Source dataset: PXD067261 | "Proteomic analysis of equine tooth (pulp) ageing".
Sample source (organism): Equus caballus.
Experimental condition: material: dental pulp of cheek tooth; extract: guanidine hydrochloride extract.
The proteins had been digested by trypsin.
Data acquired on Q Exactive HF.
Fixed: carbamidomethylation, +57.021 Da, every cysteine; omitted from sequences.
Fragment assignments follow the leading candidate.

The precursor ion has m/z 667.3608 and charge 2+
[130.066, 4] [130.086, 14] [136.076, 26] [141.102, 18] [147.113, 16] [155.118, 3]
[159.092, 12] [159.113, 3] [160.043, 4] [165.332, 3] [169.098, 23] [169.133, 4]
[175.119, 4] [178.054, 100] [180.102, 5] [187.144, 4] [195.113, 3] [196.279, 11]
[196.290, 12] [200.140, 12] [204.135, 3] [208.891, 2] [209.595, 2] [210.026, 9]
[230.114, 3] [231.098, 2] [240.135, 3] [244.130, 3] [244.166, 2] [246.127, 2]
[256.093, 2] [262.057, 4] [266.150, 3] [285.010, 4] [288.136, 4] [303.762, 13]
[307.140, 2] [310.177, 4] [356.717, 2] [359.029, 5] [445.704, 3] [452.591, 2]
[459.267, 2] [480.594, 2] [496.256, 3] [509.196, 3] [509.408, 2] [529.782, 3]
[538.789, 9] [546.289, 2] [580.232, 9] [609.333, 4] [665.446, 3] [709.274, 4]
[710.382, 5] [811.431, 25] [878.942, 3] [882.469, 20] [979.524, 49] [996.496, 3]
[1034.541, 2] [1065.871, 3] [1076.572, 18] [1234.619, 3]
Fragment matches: 159.113 -> a2 | 169.098 -> b2-H2O | 175.119 -> y1 | 240.135 -> b3-H2O | 266.150 -> int APP | 529.782 -> y10-H2O++ | 538.789 -> y10++ | 609.333 -> y5 | 710.382 -> y6 | 811.431 -> y7 | 882.469 -> y8 | 979.524 -> y9 | 1076.572 -> y10
Match: VSAPPATTSIFSR (prob. 99%)
Calculated monoisotopic mass: 1332.7038 Da
Precursor mass error: +2.5 ppm
Explained intensity: 32%
Bond coverage: 7 of 12
Protein: Synaptopodin (SYNPO, A0A3Q2HD71)
Species: Equus caballus
Precursor neutral mass: 1332.707 Da